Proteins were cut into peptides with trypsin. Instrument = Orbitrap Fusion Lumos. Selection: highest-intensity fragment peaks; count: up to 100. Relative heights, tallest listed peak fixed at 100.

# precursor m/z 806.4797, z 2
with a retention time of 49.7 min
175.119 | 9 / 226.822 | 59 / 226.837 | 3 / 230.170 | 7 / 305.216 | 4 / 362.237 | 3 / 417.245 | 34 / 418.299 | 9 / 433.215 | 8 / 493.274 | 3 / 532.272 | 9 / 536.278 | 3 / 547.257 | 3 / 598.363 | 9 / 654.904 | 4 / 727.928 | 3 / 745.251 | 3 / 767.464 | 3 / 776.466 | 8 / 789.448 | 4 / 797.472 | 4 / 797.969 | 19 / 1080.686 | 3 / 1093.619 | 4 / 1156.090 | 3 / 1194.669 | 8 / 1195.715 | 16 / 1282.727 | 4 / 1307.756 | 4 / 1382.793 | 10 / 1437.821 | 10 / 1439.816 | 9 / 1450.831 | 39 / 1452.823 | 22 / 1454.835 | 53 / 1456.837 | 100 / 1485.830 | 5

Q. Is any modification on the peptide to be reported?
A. The answer is yes: a TMTpro tag on the N-terminus and a TMTpro tag on K3.

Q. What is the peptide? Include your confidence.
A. (tmtpro)-ITK(tmtpro)EDIER (0.99)

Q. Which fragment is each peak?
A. 175.119 (y1); 305.216 (cleaved tag); 417.245 (y3); 418.299 (b1); 532.272 (y4); 598.363 (b5++); 654.904 (b6++); 797.472 (prec-H2O++); 797.969 (prec-NH3++); 1080.686 (b4); 1093.619 (y6); 1194.669 (y7); 1195.715 (b5)

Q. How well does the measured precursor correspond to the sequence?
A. Using the theoretical m/z of 806.4817, one obtains an error of -2.5 ppm.